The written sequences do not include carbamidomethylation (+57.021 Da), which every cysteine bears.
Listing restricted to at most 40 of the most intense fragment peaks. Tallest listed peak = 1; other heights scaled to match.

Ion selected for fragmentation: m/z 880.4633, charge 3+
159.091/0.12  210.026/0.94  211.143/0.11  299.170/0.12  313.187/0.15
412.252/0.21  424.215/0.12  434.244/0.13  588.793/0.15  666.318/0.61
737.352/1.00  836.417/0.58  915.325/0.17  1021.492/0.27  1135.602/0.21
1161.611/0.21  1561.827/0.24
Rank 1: GLAAVTTTYAVGELSALNAVAGSFAER (confidence 60%); alternatively none of these (confidence 40%)
Measured neutral mass: 2638.368 Da
What each peak is: 737.352 y7 | 666.318 y6 | 836.417 y8 | 1021.492 y10 | 412.252 b5 | 313.187 b4 | 299.170 ALN internal

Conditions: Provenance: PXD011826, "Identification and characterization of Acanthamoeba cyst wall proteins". Sample organism: Acanthamoeba castellanii str. Neff. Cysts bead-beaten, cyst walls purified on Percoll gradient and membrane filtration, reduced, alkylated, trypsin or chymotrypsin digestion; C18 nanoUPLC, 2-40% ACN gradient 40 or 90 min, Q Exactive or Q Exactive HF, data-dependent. Recorded for this sample: strain: Neff; material: purified mature cyst walls. Proteins were digested with trypsin.